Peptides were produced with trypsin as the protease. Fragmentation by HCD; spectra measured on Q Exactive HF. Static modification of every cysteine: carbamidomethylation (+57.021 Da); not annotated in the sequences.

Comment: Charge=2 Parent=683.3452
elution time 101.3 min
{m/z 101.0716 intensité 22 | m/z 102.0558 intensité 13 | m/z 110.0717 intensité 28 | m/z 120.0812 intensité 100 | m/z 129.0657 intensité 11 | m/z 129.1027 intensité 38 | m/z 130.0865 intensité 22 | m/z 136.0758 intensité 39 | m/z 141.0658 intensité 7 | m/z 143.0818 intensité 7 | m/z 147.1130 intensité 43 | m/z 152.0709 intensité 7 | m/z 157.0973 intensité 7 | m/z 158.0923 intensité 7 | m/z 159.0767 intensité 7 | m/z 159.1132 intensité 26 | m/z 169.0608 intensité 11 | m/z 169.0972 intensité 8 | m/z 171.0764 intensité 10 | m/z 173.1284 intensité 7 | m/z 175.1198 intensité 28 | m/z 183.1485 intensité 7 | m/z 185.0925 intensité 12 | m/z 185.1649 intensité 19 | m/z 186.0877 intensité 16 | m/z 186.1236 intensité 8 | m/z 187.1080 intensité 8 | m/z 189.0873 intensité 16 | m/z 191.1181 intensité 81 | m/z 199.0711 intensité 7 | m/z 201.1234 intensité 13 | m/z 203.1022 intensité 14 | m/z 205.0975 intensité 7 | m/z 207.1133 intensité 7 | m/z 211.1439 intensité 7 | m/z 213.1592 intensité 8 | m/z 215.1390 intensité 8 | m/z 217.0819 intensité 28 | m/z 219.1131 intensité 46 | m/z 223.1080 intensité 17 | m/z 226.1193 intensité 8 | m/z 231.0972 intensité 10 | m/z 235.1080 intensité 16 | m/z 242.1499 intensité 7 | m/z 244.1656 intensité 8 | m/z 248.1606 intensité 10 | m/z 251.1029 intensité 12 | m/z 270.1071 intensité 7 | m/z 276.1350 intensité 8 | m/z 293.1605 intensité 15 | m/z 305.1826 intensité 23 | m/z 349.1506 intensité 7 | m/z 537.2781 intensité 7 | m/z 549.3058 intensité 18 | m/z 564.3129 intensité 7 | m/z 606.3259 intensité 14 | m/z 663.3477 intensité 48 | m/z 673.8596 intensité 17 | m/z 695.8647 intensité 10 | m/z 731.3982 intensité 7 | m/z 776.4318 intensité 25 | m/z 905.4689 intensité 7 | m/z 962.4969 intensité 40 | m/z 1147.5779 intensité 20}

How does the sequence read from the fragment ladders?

A precursor at m/z 683.3452 with charge 2+ means a neutral mass of 1364.676 Da.

Stepping through the y ions from the C-terminus, beginning from water plus a proton (19.018):
y1 147.1130: +128.0952 = K
y2 248.1606: +101.0476 = T
y3 305.1826: +57.0220 = G
y5 549.3058: +244.1232 = possibly F + P, or L/I + M
y6 606.3259: +57.0201 = G
y7 663.3477: +57.0218 = G
y8 776.4318: +113.0841 = L/I
y9 905.4689: +129.0371 = E
y10 962.4969: +57.0280 = G
y12 1147.5779: +185.0810 = possibly A + N, or G + Q
Last y ion to whole peptide (MH+): 218.11 = possibly A + F

The b-ion series, read from the N-terminus, with a start of 1.007 (one proton):
b2 219.1131: +218.1058 = possibly A + F
b3 276.1350: +57.0219 = G

Given the precursor mass, the b ion at 276.1350 and the y ion at 962.4969 break bonds that are 128.06 apart: Q

Together the steps give {218.1058}GQGELGG{244.1232}GTK, with each open stretch written as its mass. Leu and Ile weigh the same, so both are written L.

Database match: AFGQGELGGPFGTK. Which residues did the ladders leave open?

- AF: calculated 218.106, observed 218.1058
- PF: calculated 244.121, observed 244.1232
Its calculated mass is 1364.672 Da, and the precursor gives 1364.676.

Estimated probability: 99%
Fragment annotation: F immonium = 120.0812, a2 = 191.1181, y7 = 663.3477, b2 = 219.1131, y1 = 147.1130, y10 = 962.4969, y1-H2O = 129.1027, y8 = 776.4318, y3 = 305.1826, Q immonium = 101.0716, y1-NH3 = 130.0865, y12 = 1147.5779, y5 = 549.3058, GQ internal = 186.0877, y6 = 606.3259, E immonium = 102.0558, y2 = 248.1606, b3 = 276.1350, y9 = 905.4689, GQ-CO internal = 158.0923, FG internal = 205.0975, GT-H2O internal = 141.0658, GT internal = 159.0767